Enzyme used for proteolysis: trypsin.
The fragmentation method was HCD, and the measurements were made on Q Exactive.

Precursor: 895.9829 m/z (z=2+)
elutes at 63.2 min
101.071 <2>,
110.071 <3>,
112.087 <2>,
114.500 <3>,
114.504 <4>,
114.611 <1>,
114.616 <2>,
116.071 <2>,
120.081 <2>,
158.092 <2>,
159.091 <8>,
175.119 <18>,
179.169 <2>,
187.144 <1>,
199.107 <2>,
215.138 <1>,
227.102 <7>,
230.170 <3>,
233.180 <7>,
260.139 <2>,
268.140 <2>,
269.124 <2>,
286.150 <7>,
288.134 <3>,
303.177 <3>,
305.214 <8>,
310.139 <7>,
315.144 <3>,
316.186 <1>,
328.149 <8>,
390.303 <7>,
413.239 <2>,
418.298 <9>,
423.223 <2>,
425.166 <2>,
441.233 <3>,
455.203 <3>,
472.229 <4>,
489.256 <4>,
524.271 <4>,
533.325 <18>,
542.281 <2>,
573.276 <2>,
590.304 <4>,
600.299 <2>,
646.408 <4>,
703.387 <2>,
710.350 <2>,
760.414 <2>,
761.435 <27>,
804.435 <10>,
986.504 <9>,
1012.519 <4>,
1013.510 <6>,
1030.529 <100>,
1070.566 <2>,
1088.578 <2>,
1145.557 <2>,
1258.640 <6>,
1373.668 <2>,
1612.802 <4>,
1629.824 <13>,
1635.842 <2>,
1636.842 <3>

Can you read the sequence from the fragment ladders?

Given a precursor m/z of 895.9829 and a charge of 2+, the neutral mass equals 1789.951 Da.

Start at 19.018 (water plus a proton) and follow the y series from the C-terminus:
y1 175.119: +156.101 = R
y2 303.177: +128.058 = Q
y3 489.256: +186.079 = W
y4 590.304: +101.048 = T
y5 703.387: +113.083 = L/I
y6 804.435: +101.048 = T
y8 1030.529: +226.094 = a mass that would fit E + P
y9 1145.557: +115.028 = D
y10 1258.640: +113.083 = L/I
y11 1373.668: +115.028 = D
MH+ minus the last y ion: 417.29 = L/I with the terminal +304.21

b ladder (N-terminus first), start = proton (1.007):
b1 418.298: +417.291 = L/I with the terminal +304.21
b2 533.325: +115.027 = D
b3 646.408: +113.083 = L/I
b4 761.435: +115.027 = D
b? 1088.578: +327.143 = a stretch that the mass alone does not identify

From these steps alone: [TMTpro]-LDLD(226.094 Da)TLTWQR. Leu and Ile weigh the same, so both are written L.

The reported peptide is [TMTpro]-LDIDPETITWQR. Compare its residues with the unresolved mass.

PE weighs 226.095, for the gap of 226.094.
The whole peptide comes to 1789.954 Da, against 1789.951 measured.

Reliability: 0.99
Peak identities:
101.071 imm Q
112.087 imm R-NH3
158.092 y1-NH3
159.091 imm W
175.119 y1
187.144 internal-TI-CO
199.107 internal-PE-CO
215.138 internal-TI
227.102 internal-PE
260.139 internal-TW-CO
286.150 y2-NH3
288.134 internal-TW
303.177 y2
305.214 tag ion
310.139 internal-PET-H2O
315.144 internal-WQ
316.186 internal-TIT
328.149 internal-PET
390.303 a1
418.298 b1
441.233 internal-PETI
472.229 y3-NH3
489.256 y3
533.325 b2
542.281 internal-PETIT
573.276 y9++
590.304 y4
646.408 b3
703.387 y5
761.435 b4
804.435 y6
1012.519 y8-H2O
1013.510 y8-NH3
1030.529 y8
1070.566 b7-H2O
1088.578 b7
1145.557 y9
1258.640 y10
1373.668 y11